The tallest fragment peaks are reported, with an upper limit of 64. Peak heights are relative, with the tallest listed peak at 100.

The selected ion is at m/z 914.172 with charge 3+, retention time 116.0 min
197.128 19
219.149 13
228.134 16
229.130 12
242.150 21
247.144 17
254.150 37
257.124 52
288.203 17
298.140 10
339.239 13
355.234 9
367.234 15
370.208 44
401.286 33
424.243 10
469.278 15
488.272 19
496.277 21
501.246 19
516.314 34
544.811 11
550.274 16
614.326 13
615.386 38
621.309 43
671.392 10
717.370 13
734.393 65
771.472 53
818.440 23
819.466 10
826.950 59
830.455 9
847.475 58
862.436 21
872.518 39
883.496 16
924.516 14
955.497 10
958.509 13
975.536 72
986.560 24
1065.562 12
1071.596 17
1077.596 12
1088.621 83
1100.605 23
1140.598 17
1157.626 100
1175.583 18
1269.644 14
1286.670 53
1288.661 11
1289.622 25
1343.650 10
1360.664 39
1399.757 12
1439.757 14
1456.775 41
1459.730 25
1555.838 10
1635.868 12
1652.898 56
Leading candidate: LNHNAALLQLPVGLEGNNTGVVDIIR
Estimated confidence: confident
Other possibilities: nothing close
Modifications: none
Molecular formula: C120H202N36O37
Calculated monoisotopic mass: 2739.5032 Da
Intensity explained: 81%
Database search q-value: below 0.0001
Protein match: Elongation factor G, mitochondrial (v1g236547, A7RR04)
Location: 188-213
Protein's organism: Nematostella vectensis
Precursor neutral mass: 2739.494 Da
Peak identities: 197.128 = int PV, 228.134 = b2, 242.150 = int LQ, 254.150 = int PVG, 257.124 = int NAA, 288.203 = y2, 355.234 = int LLQ, 367.234 = int LPVG, 370.208 = int NAAL, 401.286 = y3, 424.243 = b8++, 488.272 = b9++, 496.277 = int PVGLE, 516.314 = y4, 544.811 = b10++, 550.274 = b5, 615.386 = y5, 621.309 = b6, 717.370 = b7-NH3, 734.393 = b7, 771.472 = y7, 818.440 = y16-NH3++, 826.950 = y16++, 830.455 = b8-NH3, 847.475 = b8, 872.518 = y8, 883.496 = y17++, 958.509 = b9-NH3, 975.536 = b9, 986.560 = y9, 1071.596 = b10-NH3, 1088.621 = b10, 1100.605 = y10, 1140.598 = y11-NH3, 1157.626 = y11, 1269.644 = y12-NH3, 1286.670 = y12, 1399.757 = y13, 1439.757 = y14-NH3, 1456.775 = y14, 1555.838 = y15, 1635.868 = y16-NH3, 1652.898 = y16

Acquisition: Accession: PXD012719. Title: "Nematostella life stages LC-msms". The specimen is from Nematostella vectensis. Proteolysis was carried out with trypsin. The spectra come from Q Exactive, and fragmentation was by HCD.